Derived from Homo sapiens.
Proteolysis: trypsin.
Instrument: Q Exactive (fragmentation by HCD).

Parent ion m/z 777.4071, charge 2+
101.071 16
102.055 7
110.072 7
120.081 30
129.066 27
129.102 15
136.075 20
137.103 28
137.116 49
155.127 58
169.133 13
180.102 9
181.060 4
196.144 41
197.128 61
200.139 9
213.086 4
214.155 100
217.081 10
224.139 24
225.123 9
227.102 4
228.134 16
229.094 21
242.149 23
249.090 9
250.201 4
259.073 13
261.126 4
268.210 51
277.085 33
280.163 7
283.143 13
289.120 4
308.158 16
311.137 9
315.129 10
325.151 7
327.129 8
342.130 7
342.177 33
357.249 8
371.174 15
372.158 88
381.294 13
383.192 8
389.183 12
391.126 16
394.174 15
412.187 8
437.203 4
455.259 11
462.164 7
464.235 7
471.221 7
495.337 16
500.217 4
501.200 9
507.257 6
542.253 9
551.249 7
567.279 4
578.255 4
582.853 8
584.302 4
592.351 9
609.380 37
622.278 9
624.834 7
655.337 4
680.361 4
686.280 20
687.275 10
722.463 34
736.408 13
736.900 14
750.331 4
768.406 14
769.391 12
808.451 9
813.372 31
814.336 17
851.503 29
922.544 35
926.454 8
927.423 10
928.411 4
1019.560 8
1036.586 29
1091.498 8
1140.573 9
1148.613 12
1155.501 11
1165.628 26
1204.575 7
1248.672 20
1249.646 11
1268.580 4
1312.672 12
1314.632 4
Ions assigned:
  155.127 y_1+
  268.210 y_2+
  381.294 y_3+
  495.337 y_4+
  609.380 y_5+
  722.463 y_6+
  851.503 y_7+
  922.544 y_8+
  1036.586 y_9+
  1165.628 y_10+
  1312.672 y_11+
  242.149 b_2+
  389.183 b_3+
  137.116 y_1-H2O+
  250.201 y_2-H2O+
  592.351 y_5-NH3+
  1019.560 y_9-NH3+
  1248.672 y_11-CH4SO+
  224.139 b_2-H2O+
  225.123 b_2-NH3+
  371.174 b_3-H2O+
  372.158 b_3-NH3+
  500.217 b_4-H2O+
  501.200 b_4-NH3+
  686.280 b_6-NH3+
  814.336 b_7-H2O+
  927.423 b_8-H2O+
  928.411 b_8-NH3+
  1155.501 b_10-H2O+
  101.071 a_1+
  214.155 a_2+
  768.406 precursor-H2O++
  200.139 IN-CO internal
  228.134 IN internal
  229.094 NN internal
  249.090 M(+15.99)E-CO internal
  259.073 M(+15.99)E-H2O internal
  261.126 IM(+15.99) internal
  277.085 M(+15.99)E internal
  315.129 ENA internal
  342.177 INN internal
  391.126 M(+15.99)EN internal
  455.259 INNI internal
  462.164 M(+15.99)ENA internal
  471.221 EINN internal
  102.055 Imm-E
Candidate sequences:
#1 QIM(+15.99)ENAEINNIIK(+8.01) | secure, 99%
Modified residues: oxidation on M3 and a heavy SILAC label on K13 | Formula: C59[13C]6H112N16[15N]2O23S | Theoretical neutral mass: 1552.8010 Da | Share of listed intensity explained: 62% | Cleavages seen: 11 of 12 | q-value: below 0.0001 | Measured neutral mass: 1552.800 Da | Order not fixed by the main ion series: Q1-I2